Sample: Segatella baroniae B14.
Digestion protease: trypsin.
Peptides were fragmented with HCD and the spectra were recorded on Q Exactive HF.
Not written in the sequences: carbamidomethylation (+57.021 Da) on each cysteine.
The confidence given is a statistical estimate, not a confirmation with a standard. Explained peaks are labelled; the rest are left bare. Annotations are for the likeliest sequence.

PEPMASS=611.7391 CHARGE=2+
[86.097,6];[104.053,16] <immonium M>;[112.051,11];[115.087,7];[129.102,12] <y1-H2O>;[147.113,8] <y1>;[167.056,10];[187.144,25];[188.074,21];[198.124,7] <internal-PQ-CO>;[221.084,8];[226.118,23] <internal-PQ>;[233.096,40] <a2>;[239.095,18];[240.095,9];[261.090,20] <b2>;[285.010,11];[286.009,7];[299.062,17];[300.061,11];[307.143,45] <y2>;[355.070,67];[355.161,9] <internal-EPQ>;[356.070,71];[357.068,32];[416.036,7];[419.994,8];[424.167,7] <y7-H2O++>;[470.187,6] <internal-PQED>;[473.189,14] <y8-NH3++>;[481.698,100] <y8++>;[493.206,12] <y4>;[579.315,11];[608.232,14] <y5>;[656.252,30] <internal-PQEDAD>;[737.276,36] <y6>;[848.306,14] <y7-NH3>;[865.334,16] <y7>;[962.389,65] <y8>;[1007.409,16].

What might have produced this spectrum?
1. MEPQEDADCK [0.99]

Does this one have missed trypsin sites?
No.